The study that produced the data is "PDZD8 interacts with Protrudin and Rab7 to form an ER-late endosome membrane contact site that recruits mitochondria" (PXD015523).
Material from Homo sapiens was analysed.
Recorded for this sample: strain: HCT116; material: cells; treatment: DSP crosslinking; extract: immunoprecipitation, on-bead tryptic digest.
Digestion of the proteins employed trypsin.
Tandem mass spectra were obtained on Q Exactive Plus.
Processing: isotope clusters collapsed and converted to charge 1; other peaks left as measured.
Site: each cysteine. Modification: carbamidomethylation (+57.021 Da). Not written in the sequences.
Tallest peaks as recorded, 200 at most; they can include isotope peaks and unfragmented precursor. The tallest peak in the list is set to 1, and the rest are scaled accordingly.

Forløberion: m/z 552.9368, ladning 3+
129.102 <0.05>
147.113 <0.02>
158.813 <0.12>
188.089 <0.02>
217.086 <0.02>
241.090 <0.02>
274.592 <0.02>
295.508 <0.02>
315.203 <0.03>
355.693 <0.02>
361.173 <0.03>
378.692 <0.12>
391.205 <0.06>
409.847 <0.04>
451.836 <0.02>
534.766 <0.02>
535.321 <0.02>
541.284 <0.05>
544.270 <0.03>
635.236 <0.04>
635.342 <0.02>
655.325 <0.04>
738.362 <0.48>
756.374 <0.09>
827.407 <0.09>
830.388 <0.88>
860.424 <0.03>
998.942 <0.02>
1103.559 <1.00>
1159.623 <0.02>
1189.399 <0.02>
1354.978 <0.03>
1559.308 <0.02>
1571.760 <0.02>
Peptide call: RVNNGNTAPEDSSPAK - good
Monoisotopic mass: 1655.7863 Da; Error: +1.4 ppm; Intensity explained: 52%; Bond coverage: 6 of 15; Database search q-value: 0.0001; Neutral mass: 1655.789 Da
Peak identities:
- 129.102: y1-H2O+
- 147.113: y1+
- 315.203: y3+
- 378.692: b7++
- 541.284: b5+
- 655.325: b6+
- 738.362: b7-H2O+
- 756.374: b7+
- 827.407: b8+
- 830.388: y8+